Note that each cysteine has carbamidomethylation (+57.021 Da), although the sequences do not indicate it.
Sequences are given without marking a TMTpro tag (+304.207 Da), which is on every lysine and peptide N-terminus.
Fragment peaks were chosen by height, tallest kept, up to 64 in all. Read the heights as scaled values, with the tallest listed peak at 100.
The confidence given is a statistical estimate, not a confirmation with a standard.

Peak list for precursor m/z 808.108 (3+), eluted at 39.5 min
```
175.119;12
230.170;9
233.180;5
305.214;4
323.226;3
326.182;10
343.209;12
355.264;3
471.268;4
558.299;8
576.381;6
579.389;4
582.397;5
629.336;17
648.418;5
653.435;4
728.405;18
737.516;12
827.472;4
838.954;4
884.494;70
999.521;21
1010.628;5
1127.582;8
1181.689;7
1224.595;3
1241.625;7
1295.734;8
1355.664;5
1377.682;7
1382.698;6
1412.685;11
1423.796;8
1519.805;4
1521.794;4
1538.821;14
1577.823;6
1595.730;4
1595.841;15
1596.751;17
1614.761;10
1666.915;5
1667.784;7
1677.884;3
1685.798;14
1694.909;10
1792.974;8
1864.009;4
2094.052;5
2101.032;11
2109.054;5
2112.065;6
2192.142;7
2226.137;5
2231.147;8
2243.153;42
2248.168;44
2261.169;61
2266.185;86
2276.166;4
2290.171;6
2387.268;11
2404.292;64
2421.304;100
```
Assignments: y_1 = 175.119; y_3 = 343.209; y_4 = 471.268; y_5 = 558.299; y_6 = 629.336; y_7 = 728.405; y_8 = 827.472; y_9 = 884.494; y_10 = 999.521; y_11 = 1127.582; y_12 = 1241.625; y_13 = 1355.664; y_14 = 1412.685; y_15 = 1614.761; y_16 = 1685.798; b_1 = 737.516; b_3 = 1010.628; b_5 = 1181.689; b_6 = 1295.734; b_7 = 1423.796; b_8 = 1538.821; b_9 = 1595.841; b_10 = 1694.909; y_3-NH3 = 326.182; y_12-NH3 = 1224.595; y_15-H2O = 1596.751; y_16-H2O = 1667.784; b_8-NH3 = 1521.794; b_9-H2O = 1577.823; b_10-NH3 = 1677.884; b_10-H2O²⁺ = 838.954; a_10 = 1666.915; tag ion = 305.214
Ranking:
* KAW[Oxidation]GNNQDGVVASQPAR (prob. 90%)
Formula: C92[13C]14H170N28[15N]4O32
Explained intensity: 40%
Protein's organism: Rattus norvegicus
Residues the ladder does not order: P15-A16

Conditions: The sample material stems from Rattus norvegicus. Recorded for this sample: material: hippocampus; time: young adult (8 weeks old at start); tmt mix: ethanol gavage and water gavage rats; fraction: 8. The protease here was trypsin. The measurements were made on Q Exactive HF.